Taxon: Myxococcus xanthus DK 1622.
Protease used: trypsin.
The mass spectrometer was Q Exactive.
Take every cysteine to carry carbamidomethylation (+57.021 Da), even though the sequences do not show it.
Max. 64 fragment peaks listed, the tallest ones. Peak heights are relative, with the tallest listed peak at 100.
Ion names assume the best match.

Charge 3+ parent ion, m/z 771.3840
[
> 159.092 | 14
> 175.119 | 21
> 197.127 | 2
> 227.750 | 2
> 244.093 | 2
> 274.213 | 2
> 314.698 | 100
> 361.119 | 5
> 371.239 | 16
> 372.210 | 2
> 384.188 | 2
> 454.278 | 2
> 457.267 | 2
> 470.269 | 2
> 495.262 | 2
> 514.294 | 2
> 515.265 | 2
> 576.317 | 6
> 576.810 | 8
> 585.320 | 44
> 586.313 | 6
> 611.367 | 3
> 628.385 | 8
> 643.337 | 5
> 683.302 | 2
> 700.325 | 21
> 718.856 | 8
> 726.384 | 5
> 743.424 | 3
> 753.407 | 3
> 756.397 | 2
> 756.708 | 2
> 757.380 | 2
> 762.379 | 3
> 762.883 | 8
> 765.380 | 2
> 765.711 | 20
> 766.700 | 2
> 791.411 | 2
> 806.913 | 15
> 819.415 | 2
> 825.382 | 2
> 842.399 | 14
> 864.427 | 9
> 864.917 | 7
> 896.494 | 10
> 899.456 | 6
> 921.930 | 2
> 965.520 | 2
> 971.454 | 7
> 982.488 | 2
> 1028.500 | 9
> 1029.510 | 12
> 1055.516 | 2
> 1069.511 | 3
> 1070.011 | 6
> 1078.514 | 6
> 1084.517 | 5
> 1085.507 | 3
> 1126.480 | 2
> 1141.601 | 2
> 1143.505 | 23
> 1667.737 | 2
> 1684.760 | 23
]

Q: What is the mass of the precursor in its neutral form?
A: The value is 2311.130 Da, the product of (m/z − 1.00728) and 3.

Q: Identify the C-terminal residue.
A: It is arginine (R).

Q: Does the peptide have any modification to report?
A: No, none to report.

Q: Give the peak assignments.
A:
159.092: Imm-W
175.119: y(1)
197.127: int. PV
244.093: int. DQ
314.698: y(5)^2+
371.239: y(3)
372.210: y(6)^2+
454.278: int. TRPV
457.267: y(8)^2+
470.269: b(4)
576.317: y(10)-H2O^2+
576.810: y(10)-NH3^2+
585.320: y(10)^2+
611.367: y(5)-NH3
628.385: y(5)
683.302: b(6)-NH3
700.325: b(6)
726.384: y(6)-NH3
743.424: y(6)
762.379: y(13)-H2O^2+
762.883: y(13)-NH3^2+
765.380: prec-H2O^3+
765.711: prec-NH3^3+
806.913: y(14)^2+
825.382: b(8)-NH3
842.399: b(8)
864.427: y(15)^2+
896.494: y(8)-NH3
921.930: y(16)^2+
971.454: b(17)^2+
1069.511: b(19)^2+
1070.011: y(19)-NH3^2+
1078.514: y(19)^2+
1126.480: b(10)-NH3
1143.505: b(10)
1667.737: b(15)-NH3
1684.760: b(15)

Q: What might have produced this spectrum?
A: RLAEDDAAWDQQGLDTRPVR
How sure: 99%

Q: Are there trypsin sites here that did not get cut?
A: The missed-cleavage count is 1, with no cut after R1.

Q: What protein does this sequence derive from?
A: Non-ribosomal peptide synthase/polyketide synthase (MXAN_4299, Q1D4E9), residues 500 to 519.